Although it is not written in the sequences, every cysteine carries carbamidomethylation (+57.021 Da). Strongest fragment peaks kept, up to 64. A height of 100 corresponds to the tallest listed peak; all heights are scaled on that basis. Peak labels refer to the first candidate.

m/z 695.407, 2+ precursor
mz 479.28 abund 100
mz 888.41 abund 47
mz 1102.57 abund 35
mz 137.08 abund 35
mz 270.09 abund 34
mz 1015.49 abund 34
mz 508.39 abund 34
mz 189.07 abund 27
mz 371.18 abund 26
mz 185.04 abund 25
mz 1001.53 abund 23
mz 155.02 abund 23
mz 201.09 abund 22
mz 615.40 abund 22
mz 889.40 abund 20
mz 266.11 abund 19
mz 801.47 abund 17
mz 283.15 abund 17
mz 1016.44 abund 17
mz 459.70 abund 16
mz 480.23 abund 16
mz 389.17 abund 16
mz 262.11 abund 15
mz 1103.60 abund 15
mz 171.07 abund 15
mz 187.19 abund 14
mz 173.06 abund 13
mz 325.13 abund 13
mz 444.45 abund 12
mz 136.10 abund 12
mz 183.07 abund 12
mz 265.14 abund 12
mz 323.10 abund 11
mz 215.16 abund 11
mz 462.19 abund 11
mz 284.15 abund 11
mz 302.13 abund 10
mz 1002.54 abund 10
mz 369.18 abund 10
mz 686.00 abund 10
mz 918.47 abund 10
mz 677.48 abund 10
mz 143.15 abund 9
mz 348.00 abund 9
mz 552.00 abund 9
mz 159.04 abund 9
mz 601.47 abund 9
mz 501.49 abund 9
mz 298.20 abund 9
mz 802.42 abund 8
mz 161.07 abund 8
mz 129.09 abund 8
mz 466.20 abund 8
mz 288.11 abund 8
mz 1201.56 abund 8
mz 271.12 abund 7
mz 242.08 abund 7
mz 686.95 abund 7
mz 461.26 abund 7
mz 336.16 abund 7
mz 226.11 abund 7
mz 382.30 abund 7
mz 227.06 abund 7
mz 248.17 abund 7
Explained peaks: 155.02 = y(1), 283.15 = y(2), 382.30 = y(3), 479.28 = y(4), 615.40 = y(5), 801.47 = y(6), 888.41 = y(7), 1001.53 = y(8), 501.49 = y(8)^2, 1102.57 = y(9), 552.00 = y(9)^2, 1201.56 = y(10), 601.47 = y(10)^2, 189.07 = b(2), 288.11 = b(3), 389.17 = b(4), 137.08 = y(1)-18, 265.14 = y(2)-18, 266.11 = y(2)-17, 461.26 = y(4)-18, 171.07 = b(2)-18, 270.09 = b(3)-18, 371.18 = b(4)-18, 161.07 = a(2), 159.04 = immonium W, 480.23 = y(4)+i, 802.42 = y(6)+i, 889.40 = y(7)+i, 1002.54 = y(8)+i, 1103.60 = y(9)+i
Top candidate: STVTLSWK[Label:13C(6)15N(2)]PVQK[Label:13C(6)15N(2)]
Certainty: very strong
Other candidates: none in contention
Mods: a heavy SILAC label on K8 and a heavy SILAC label on K12 | Elemental formula: C51[13C]12H104N12[15N]4O18 | Protein match: Apoptosis inhibitor 5 (API5, Q9BZZ5) | Observed mass: 1388.799 Da

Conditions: The sample material stems from Homo sapiens. Recorded on Orbitrap Fusion. Fragment masses are of low resolution, good to about 0.5 m/z.